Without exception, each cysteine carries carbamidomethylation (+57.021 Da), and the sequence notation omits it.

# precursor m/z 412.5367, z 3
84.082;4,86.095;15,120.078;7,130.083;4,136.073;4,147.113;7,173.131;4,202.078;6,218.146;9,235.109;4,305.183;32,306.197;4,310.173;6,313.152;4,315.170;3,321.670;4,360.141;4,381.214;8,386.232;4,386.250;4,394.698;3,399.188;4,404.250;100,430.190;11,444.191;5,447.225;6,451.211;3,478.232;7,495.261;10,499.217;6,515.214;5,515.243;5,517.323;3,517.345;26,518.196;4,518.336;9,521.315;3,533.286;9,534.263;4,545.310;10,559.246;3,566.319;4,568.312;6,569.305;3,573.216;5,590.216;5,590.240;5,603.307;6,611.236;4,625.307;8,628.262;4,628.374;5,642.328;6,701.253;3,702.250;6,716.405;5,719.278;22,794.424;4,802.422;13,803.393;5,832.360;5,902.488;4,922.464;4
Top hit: NSLDCEIVSAK (confidence 99%)
PTMs: only the fixed ones | Formula: C50H86N14O20S | Monoisotopic mass: 1234.5864 Da | Error: +1.5 ppm | Explained intensity: 47% | Backbone bonds with an ion: 9 of 10 | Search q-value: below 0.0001 | Protein: Adenylyl cyclase-associated protein 1 (CAP1, Q01518) | Location: 423-433 | Protein's organism: Homo sapiens | Measured neutral mass: 1234.588 Da | Residues the ladder does not order: N1-S2
Peak annotations:
* 84.082 = imm(K-NH3)
* 86.095 = imm(L/I)
* 147.113 = y1+
* 202.078 = b2+
* 218.146 = y2+
* 305.183 = y3+
* 315.170 = b3+
* 394.698 = y7-H2O++
* 404.250 = y4+
* 430.190 = b4+
* 590.216 = b5+
* 628.374 = y6-H2O+
* 701.253 = b6-H2O+
* 702.250 = b6-NH3+
* 719.278 = b6+
* 832.360 = b7+

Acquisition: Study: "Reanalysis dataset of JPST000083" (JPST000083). Sample origin: Homo sapiens. Cleaved with trypsin. Spectra from TripleTOF 5600.